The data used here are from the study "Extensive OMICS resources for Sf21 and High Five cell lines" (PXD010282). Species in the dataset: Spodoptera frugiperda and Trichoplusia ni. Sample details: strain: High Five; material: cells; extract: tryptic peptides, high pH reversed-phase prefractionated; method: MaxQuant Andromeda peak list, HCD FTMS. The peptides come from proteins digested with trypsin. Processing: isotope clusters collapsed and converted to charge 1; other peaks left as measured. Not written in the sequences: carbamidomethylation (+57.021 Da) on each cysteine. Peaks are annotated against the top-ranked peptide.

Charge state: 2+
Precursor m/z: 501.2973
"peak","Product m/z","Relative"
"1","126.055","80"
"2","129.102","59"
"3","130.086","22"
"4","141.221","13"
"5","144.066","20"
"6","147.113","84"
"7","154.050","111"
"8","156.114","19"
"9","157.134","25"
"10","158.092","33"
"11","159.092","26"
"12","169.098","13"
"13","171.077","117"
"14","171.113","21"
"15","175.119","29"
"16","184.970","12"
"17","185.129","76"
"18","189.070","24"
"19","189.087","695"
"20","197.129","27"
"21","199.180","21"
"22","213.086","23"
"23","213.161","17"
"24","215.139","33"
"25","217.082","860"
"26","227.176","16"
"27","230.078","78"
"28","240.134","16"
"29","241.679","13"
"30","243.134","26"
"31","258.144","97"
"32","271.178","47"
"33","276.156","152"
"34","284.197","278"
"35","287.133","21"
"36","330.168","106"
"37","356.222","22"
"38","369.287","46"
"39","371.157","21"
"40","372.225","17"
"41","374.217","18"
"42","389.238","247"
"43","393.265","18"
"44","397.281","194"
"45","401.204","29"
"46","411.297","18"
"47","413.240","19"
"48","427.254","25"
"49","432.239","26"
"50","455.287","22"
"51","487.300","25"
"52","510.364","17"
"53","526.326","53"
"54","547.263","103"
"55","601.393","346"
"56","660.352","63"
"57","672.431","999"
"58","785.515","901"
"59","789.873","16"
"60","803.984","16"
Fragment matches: y1 +K at 147.113, y2 +E at 276.156, y3 +I at 389.238, y5 +VL at 601.393, y6 +A at 672.431, y7 +I at 785.515, y7^2 at 393.265, b2 +SE at 217.082, b3 +I at 330.168, b4 +A at 401.204, y1-H2O at 129.102, y1-NH3 at 130.086, y2-H2O at 258.144, a2 at 189.087, int. IA-CO at 157.134, int. AV at 171.113, int. IA at 185.129, int. LI-CO at 199.180, int. VL at 213.161, int. EI-CO at 215.139, int. LI at 227.176, int. EI at 243.134, int. IAV at 284.197, int. LIE at 356.222, int. IAVL at 397.281, int. EIAV at 413.240, int. VLIE at 455.287
Suggested sequence: SEIAVLIEK (confidence 99%)
Theoretical neutral mass: 1000.5805 Da
Mass error: -0.4 ppm
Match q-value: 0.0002
Protein's organism: Trichoplusia ni
Precursor neutral mass: 1000.580 Da
Residues the ladder does not order: S1-E2, V5-L6